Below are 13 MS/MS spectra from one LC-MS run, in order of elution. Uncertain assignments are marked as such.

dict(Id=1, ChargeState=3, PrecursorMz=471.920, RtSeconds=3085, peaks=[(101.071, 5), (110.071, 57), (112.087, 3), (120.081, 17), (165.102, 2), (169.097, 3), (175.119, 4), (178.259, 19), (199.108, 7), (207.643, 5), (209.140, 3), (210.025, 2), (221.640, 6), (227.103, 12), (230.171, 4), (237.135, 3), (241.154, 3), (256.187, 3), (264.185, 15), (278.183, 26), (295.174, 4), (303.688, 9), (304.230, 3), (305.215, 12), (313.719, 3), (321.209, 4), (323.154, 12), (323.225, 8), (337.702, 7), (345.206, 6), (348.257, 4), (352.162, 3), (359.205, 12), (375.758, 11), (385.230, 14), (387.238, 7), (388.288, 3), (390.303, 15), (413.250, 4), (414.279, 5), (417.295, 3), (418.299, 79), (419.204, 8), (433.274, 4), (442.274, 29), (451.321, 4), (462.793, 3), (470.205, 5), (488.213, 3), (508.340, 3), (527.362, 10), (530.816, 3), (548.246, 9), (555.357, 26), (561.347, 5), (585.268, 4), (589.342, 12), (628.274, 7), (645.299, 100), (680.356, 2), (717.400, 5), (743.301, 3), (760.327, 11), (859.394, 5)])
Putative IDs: {"(tmtpro)-LHVDPEN(-nh3)FR": "likely"}
Marked peaks:
y5+: 645.299
b1+: 418.299
immonium H: 110.071
b2+: 555.357
b2++: 278.183
immonium F: 120.081
a1+: 390.303
b4++: 385.230
int PE: 227.103
y5++: 323.154
tag ion: 305.215
y6+: 760.327
a2+: 527.362
y4+: 548.246
y3+: 419.204
y5-NH3+: 628.274
int PE-CO: 199.108
y7+: 859.394
y1+: 175.119
y6-NH3+: 743.301
int HV: 237.135
int HVD: 352.162
immonium R-NH3: 112.087
int HV-CO: 209.140

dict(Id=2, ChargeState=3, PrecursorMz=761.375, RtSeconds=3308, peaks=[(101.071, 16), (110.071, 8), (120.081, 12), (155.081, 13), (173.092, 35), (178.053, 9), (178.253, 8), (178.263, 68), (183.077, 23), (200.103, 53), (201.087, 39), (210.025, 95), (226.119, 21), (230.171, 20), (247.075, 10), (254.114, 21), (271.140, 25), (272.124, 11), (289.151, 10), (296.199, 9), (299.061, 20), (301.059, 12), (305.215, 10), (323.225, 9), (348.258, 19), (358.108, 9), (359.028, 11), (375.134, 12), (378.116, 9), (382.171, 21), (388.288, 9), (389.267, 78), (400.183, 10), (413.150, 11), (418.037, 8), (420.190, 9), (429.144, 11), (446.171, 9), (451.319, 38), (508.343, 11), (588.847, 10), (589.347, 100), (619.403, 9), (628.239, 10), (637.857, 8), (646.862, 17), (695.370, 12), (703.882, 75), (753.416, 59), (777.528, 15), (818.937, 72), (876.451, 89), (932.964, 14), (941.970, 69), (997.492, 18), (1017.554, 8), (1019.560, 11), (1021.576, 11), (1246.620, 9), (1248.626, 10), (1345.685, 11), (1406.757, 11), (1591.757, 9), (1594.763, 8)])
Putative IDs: {"EAAQMDMVNDGVEDLRGK(tmtpro)": "near certain"}
Formula: C87[13C]7H157N25[15N]2O34S2
Theoretical neutral mass: 2281.1003 Da
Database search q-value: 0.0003
Source protein: Glutathione S-transferase P 1 (Gstp1, P19157)
Position in protein: 86-103
Marked peaks:
y8++: 589.347
y13++: 876.451
y4++: 389.267
y10++: 703.882
y12++: 818.937
y14++: 941.970
y11++: 753.416
int AQ: 200.103
b2+: 201.087
y1+: 451.319
a2+: 173.092
int AAQ: 271.140
b2-H2O+: 183.077
b4-H2O+: 382.171
b3-H2O+: 254.114
y15-NH3++: 997.492
y9++: 646.862
immonium Q: 101.071
y4+: 777.528
y14-H2O++: 932.964
y10-NH3++: 695.370
int QMD: 375.134
y2+: 508.343
b3+: 272.124
y10+: 1406.757
int MD: 247.075
tag ion: 305.215
b6-H2O+: 628.239
b4+: 400.183
int AQMD: 446.171
int MDM: 378.116
y9-H2O++: 637.857

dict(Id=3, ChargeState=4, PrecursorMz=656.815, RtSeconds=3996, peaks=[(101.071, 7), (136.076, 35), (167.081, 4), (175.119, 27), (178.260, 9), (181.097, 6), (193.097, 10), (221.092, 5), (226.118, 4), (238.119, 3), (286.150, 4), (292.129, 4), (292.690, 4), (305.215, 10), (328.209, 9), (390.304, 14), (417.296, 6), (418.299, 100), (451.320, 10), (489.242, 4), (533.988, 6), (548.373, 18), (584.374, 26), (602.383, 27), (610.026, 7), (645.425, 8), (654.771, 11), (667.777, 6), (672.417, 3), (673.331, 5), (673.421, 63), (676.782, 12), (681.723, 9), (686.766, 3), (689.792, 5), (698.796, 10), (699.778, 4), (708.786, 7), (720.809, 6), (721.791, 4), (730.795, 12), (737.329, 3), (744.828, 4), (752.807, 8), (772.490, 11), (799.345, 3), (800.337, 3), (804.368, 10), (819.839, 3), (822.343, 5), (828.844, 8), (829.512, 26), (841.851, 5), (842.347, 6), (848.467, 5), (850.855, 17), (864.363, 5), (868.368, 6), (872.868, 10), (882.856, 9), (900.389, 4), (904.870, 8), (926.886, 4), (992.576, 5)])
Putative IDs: {"(tmtpro)-IPSAVGYQPTLATDMGTM(ox)QER, carrying a calcium ion in place of two protons (+37.947 Da) at an undetermined site": "likely", "(tmtpro)-IPSAVGYQPTLATDM(ox)GTMQER and a calcium ion in place of two protons (+37.947 Da), position not fixed by the fragments": "long shot"}
Source protein: ATP synthase F(1) complex catalytic subunit beta, mitochondrial (Atp5f1b, P56480)
Position in protein: 325-345
Marked peaks (best match):
b1+: 418.299
b4+: 673.421
immonium Y: 136.076
y1+: 175.119
b3+: 602.383
b3-H2O+: 584.374
b6+: 829.512
a1+: 390.304
b5+: 772.490
int GY-CO: 193.097
y7-CH4SO+: 804.368
tag ion: 305.215
a4+: 645.425
y13++: 752.807
immonium Q: 101.071
y7+: 868.368
y13-CH4SO++: 720.809
int GY: 221.092
y6-CH4SO+: 673.331
b7+: 992.576
int YQ: 292.129
int QP: 226.118
y16++: 926.886
y2-H2O+: 286.150
y6+: 737.329

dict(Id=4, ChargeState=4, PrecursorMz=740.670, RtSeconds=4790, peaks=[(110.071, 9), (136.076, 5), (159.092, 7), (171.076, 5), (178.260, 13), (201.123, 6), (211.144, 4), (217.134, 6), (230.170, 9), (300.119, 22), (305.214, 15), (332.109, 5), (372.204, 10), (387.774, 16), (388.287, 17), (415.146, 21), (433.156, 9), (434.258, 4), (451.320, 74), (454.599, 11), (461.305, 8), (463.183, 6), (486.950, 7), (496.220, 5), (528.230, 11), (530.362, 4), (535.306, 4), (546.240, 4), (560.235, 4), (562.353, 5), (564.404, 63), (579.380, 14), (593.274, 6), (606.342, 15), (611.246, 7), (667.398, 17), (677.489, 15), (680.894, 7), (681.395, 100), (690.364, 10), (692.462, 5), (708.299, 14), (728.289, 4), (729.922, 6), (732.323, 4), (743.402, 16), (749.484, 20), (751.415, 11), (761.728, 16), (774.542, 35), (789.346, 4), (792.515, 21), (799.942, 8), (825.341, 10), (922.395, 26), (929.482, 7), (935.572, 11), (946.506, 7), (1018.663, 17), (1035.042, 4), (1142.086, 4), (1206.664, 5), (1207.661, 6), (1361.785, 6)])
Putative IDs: {"(tmtpro)-ETAHWK(tmtpro)PPPWN(deam)DVDILK(tmtpro)": "very likely"}
Formula: C120[13C]21H214N26[15N]6O36
Theoretical neutral mass: 2958.6425 Da
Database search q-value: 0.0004
Source protein: NADH dehydrogenase [ubiquinone] iron-sulfur protein 2, mitochondrial (Ndufs2, Q91WD5)
Position in protein: 57-73
Marked peaks:
b6++: 681.395
y1+: 451.320
y2+: 564.404
y4+: 792.515
b4+: 743.402
b14+++: 761.728
b3+: 606.342
tag ion: 305.214
y3+: 677.489
int PPPWN(deam)D: 708.299
y10++: 751.415
b6+++: 454.599
b4++: 372.204
b12+++: 690.364
immonium H: 110.071
y11++: 799.942
int PPWN(deam)D: 611.246
b5+: 929.482
immonium W: 159.092
b7+++: 486.950
b7++: 729.922
int PPPWN(deam): 593.274
b6+: 1361.785
int PPWN(deam): 496.220
b2+: 535.306
b14++: 1142.086
int PWN(deam)DVD: 728.289
b12++: 1035.042
b1+: 434.258
int K(tmtpro)P: 530.362

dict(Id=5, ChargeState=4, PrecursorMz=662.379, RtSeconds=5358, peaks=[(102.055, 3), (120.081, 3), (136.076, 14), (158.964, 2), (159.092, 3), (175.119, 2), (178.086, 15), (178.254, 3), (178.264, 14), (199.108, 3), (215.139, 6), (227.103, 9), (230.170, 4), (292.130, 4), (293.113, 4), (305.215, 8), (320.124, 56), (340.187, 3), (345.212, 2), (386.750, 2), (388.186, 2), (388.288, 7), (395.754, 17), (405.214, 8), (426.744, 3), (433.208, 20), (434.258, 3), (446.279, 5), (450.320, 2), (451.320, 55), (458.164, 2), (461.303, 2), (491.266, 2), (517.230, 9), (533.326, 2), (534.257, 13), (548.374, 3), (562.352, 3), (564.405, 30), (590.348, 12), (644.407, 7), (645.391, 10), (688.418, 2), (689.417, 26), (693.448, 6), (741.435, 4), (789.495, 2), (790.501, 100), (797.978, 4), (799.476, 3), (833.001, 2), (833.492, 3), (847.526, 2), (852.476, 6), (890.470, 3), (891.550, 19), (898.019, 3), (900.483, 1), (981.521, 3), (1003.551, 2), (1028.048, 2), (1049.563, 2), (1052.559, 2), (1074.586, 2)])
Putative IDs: {"(tmtpro)-EVGVYEALK(tmtpro)D(-h2o)DSWLK(tmtpro)": "long shot", "(tmtpro)-EVGVYEALK(tmtpro)DD(-h2o)SWLK(tmtpro)": "long shot", "(tmtpro)-EVGVYEALK(tmtpro)DDS(-h2o)WLK(tmtpro)": "long shot"}
Source protein: Malate dehydrogenase, cytoplasmic (Mdh1, P14152)
Position in protein: 206-220
Marked peaks (best match):
y1+: 451.320
y2+: 564.405
b4+: 689.417
immonium Y: 136.076
b3+: 590.348
tag ion: 305.215
b5+: 852.476
y8++: 797.978
y7++: 741.435
b1+: 434.258
immonium E: 102.055
b9++: 799.476
immonium W: 159.092
y9++: 833.492
b6+: 981.521
a3+: 562.352
y10++: 898.019
b7+: 1052.559
b2+: 533.326
y6+: 1049.563

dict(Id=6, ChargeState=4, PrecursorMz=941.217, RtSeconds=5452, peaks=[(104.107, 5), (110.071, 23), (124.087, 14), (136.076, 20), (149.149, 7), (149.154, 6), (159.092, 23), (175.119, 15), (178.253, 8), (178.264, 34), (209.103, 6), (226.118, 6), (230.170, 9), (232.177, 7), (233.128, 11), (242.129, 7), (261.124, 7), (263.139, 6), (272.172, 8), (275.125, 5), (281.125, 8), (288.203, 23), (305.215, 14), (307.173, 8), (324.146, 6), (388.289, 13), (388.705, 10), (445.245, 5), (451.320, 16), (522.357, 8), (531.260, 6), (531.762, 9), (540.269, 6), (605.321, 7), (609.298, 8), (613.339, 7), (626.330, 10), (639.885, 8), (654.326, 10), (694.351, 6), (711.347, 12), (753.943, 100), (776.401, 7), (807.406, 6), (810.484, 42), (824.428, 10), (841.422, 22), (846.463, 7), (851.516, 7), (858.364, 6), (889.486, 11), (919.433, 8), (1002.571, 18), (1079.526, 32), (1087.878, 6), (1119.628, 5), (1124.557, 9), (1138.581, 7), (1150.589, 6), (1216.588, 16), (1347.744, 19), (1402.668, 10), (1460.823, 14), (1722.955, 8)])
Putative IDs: {"YPIEHGIITNWDDMEK(tmtpro)IWHHTFYNELR": "very likely"}
Formula: C168[13C]7H250N42[15N]2O47S
Theoretical neutral mass: 3760.8421 Da
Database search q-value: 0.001
Marked peaks:
y8+: 1079.526
immonium H: 110.071
y2+: 288.203
immonium W: 159.092
y6+: 841.422
immonium Y: 136.076
y9+: 1216.588
y1+: 175.119
tag ion: 305.215
b12-H2O++: 711.347
a2+: 233.128
y10+: 1402.668
b11-NH3++: 654.326
b2+: 261.124
b10+: 1138.581
y8++: 540.269
y5+: 694.351
y8-H2O++: 531.260

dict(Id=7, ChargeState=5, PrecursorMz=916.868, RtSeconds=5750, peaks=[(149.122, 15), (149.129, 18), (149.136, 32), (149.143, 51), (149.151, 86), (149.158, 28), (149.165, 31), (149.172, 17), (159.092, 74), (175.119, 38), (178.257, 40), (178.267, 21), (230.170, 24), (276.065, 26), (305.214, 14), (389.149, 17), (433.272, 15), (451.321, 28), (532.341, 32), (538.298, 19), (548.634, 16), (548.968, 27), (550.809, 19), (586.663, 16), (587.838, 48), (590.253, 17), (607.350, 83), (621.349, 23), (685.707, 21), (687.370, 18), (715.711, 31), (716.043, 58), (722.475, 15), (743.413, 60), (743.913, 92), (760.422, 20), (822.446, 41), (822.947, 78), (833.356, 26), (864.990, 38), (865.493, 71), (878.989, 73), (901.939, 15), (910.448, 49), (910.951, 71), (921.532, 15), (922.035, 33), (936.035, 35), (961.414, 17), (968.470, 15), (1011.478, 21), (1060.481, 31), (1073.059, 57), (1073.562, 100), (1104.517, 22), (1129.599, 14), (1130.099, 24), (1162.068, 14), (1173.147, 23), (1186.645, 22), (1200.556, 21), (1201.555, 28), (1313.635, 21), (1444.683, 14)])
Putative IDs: {"(tmtpro)-RIMRPTDVPDTGLLC(cam)DLLWSDPDK(tmtpro)DVQGWGENDR as its M+2 isotope": "very likely"}
Formula: C186[13C]14H315N51[15N]4O63S2
Theoretical neutral mass: 4577.2928 Da
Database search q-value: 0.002
Source protein: Serine/threonine-protein phosphatase PP1-beta catalytic subunit (Ppp1cb, P62141)
Position in protein: 187-220
Marked peaks:
b16++ iso1: 1073.562
b10++ iso1: 743.913
b12++ iso1: 822.947
immonium W: 159.092
b13++: 878.989
y13++ iso1: 910.951
b10++: 743.413
b16+++ iso1: 716.043
b16++: 1073.059
y13++: 910.448
b7++: 587.838
b12++: 822.446
y1+: 175.119
y9+: 1060.481
b16+++: 715.711
b12+++ iso1: 548.968
y7+: 833.356
b17++ iso1: 1130.099
y16++: 1104.517
y15++: 1011.478
y5+: 590.253
int LC(cam)D: 389.149
y8+: 961.414
b12+++: 548.634
y13-NH3++: 901.939
b17++: 1129.599
tag ion: 305.214

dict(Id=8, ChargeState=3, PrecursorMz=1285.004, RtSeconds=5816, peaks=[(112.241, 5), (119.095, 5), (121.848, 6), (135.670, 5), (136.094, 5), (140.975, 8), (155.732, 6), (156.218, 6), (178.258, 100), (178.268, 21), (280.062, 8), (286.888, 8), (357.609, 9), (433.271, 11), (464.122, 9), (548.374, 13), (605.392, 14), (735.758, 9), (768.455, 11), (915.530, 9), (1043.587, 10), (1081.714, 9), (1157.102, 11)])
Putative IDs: {"(tmtpro)-QLENSLNEFGEK(tmtpro)WELN(deam)PGDGAFYGPK(tmtpro)": "toss-up", "(tmtpro)-QLENSLNEFGEK(tmtpro)WELNPGDGAFYGPK(tmtpro) as its M+1 isotope": "long shot", "(tmtpro)-QLENSLN(deam)EFGEK(tmtpro)WELNPGDGAFYGPK(tmtpro)": "long shot", "(tmtpro)-QLEN(deam)SLNEFGEK(tmtpro)WELNPGDGAFYGPK(tmtpro)": "long shot"}
Source protein: Threonine--tRNA ligase 1, cytoplasmic (Tars1, Q9D0R2)
Position in protein: 517-542
Marked peaks (best match):
y3+: 605.392
y2+: 548.374
b14++: 1157.102
b1+: 433.271
y4+: 768.455
y7+: 1043.587
y5+: 915.530

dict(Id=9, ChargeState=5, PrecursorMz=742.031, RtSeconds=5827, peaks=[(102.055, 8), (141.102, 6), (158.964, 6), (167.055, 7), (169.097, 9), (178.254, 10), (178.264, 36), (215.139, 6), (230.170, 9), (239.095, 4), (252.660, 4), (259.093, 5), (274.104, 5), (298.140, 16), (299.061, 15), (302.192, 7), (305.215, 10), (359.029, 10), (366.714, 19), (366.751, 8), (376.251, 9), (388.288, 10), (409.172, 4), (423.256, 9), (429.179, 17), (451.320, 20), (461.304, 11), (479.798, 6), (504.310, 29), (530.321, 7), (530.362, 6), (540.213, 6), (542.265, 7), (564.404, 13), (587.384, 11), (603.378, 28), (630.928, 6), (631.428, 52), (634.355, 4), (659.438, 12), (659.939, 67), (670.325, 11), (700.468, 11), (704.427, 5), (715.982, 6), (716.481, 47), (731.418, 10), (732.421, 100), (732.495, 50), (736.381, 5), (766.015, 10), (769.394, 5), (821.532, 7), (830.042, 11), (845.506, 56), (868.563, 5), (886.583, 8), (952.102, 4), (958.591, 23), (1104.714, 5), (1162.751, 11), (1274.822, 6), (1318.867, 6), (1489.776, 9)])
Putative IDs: {"(tmtpro)-AQVEIITDGEEPAEM(ox)IQVLGPK(tmtpro)PALK(tmtpro) as its M+1 isotope": "toss-up", "(tmtpro)-AQVEIITDGEEP(ox)AEMIQVLGPK(tmtpro)PALK(tmtpro) as its M+1 isotope": "toss-up"}
Source protein: Macrophage-capping protein (Capg, P24452)
Position in protein: 208-233
Marked peaks (best match):
b4+: 732.421
y7++: 659.939
b5+: 845.506
y6++: 631.428
y4+: 732.495
y8++: 716.481
b2+: 504.310
b3+: 603.378
b6+: 958.591
y1+: 451.320
int EPA: 298.140
y2+: 564.404
y10++: 830.042
int LGPK(tmtpro): 700.468
int GPK(tmtpro): 587.384
tag ion: 305.215
y9++: 766.015
b11+: 1489.776
int PA: 169.097
b1+: 376.251
y4++: 366.751
immonium E: 102.055
y11++: 886.583
y10-NH3++: 821.532
int IT: 215.139
int PK(tmtpro): 530.362
int PA-CO: 141.102
y7+: 1318.867
a4+: 704.427
int EE: 259.093
int TDG: 274.104

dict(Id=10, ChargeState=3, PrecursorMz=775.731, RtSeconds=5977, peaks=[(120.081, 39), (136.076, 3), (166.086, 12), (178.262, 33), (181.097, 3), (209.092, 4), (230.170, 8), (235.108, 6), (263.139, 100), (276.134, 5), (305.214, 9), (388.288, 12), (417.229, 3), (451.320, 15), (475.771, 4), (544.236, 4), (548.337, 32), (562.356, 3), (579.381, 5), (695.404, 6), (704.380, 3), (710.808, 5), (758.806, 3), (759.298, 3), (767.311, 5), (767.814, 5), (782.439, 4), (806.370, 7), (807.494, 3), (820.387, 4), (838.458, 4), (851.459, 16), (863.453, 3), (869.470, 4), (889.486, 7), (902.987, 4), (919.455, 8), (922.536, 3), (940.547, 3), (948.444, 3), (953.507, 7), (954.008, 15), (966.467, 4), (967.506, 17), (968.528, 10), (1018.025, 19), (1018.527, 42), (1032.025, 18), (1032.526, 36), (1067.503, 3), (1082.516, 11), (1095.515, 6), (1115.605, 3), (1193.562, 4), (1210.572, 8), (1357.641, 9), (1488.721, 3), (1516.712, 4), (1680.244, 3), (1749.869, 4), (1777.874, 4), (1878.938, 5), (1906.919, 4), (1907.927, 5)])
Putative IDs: {"K(tmtpro)DFSSVFQYLREEEPF": "toss-up", "(tmtpro)-KDFSSVFQYLREEEPF": "toss-up"}
Source protein: 3-hydroxyisobutyrate dehydrogenase, mitochondrial (Hibadh, Q99L13)
Position in protein: 320-335
Marked peaks (best match):
y2+: 263.139
immonium F: 120.081
b14++ iso1: 1032.526
b2+: 548.337
b14++: 1032.025
b13++: 967.506
b5-H2O+: 851.459
y1+: 166.086
y8+: 1082.516
b6+: 968.528
tag ion: 305.214
y10+: 1357.641
y9+: 1210.572
y7+: 919.455
y6+: 806.370
b3+: 695.404
int FS: 235.108
int FQ: 276.134
b11++: 838.458
b5+: 869.470
b4+: 782.439
b12++: 902.987
int REEE: 544.236
b6-H2O++: 475.771
a6+: 940.547
b7+: 1115.605
immonium Y: 136.076

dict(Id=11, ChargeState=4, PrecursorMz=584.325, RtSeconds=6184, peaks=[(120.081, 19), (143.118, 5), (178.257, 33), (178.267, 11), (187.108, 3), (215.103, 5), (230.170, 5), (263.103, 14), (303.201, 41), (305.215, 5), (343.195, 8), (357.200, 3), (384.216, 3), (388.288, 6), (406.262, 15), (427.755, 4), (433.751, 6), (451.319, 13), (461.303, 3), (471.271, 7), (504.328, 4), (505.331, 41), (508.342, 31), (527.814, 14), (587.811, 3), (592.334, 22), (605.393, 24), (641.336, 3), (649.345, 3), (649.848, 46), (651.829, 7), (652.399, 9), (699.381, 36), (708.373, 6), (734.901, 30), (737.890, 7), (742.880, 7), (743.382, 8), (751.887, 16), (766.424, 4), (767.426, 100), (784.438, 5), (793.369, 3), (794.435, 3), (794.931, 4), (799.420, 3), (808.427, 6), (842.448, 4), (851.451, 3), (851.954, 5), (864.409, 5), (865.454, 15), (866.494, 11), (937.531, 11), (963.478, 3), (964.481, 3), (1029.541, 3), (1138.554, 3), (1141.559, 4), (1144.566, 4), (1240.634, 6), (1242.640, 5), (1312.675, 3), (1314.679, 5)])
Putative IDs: none found

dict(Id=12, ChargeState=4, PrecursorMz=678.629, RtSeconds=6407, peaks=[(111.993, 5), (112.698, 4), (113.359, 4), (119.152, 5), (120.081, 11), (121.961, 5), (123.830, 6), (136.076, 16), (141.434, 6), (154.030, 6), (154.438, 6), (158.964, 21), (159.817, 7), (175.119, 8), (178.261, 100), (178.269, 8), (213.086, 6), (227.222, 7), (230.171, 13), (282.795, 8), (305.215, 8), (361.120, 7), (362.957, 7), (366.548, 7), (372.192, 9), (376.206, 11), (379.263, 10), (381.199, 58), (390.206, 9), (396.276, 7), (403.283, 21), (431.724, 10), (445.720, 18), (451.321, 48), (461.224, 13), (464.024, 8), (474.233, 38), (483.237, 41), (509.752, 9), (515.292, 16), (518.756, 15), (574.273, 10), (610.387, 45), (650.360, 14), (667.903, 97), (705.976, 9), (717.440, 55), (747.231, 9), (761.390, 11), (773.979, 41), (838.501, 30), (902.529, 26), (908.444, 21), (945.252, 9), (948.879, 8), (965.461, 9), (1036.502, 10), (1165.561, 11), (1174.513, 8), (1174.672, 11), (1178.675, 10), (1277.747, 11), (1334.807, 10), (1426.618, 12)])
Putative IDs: {"(tmtpro)-GH(ox)YTEGAELVDSVLDVVRK(tmtpro)": "likely"}
Marked peaks:
y9++: 667.903
b4-H2O++: 381.199
y10++: 717.440
y1+: 451.321
y8++: 610.387
y11++: 773.979
b6++: 483.237
b6-H2O++: 474.233
y12++: 838.501
y14++: 902.529
y4++: 403.283
b5+: 908.444
b5-H2O++: 445.720
immonium Y: 136.076
b2+: 515.292
b7++: 518.756
a3+: 650.360
b4-H2O+: 761.390
y9+: 1334.807
b7+: 1036.502
b8-H2O++: 574.273
b7-H2O++: 509.752
b6+: 965.461
b4++: 390.206
tag ion: 305.215

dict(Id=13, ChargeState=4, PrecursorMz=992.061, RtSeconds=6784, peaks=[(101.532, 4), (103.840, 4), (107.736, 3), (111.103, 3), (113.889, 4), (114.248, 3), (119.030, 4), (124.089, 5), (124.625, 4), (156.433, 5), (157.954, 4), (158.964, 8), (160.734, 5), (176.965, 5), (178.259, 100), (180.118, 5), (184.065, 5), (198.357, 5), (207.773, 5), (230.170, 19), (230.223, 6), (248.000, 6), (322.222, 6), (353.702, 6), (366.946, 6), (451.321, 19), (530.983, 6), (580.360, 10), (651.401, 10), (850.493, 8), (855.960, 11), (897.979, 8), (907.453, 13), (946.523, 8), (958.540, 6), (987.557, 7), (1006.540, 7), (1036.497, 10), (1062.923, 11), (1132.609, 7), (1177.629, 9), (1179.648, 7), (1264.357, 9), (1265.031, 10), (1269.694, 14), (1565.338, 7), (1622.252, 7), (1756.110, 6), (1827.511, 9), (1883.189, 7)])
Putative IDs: {"(tmtpro)-C(cam)AELEEELK(tmtpro)TVTNNLK(tmtpro)SLEAQAEK(tmtpro) as its M+1 isotope": "very likely"}
Formula: C147[13C]28H295N35[15N]8O56S
Theoretical neutral mass: 3963.1981 Da
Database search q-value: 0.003
Source protein: Tropomyosin alpha-1 chain (Tpm1, P58771)
Position in protein: 190-213
Marked peaks:
y1+: 451.321
b5+: 907.453
y20+++: 1062.923
b9++: 855.960
y3+: 651.401
b6+: 1036.497
y2+: 580.360
b10-NH3++: 897.979
y5+: 850.493
y8+: 1179.648
b12++: 1006.540
prec-NH3++++: 987.557

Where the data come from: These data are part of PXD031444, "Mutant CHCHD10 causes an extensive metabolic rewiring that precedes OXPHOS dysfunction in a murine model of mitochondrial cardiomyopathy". Derived from Mus musculus. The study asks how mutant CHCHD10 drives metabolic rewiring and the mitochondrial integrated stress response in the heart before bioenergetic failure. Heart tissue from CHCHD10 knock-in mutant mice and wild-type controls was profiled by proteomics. The peptides result from digestion with trypsin. Instrument and fragmentation method: Orbitrap Fusion Lumos, HCD.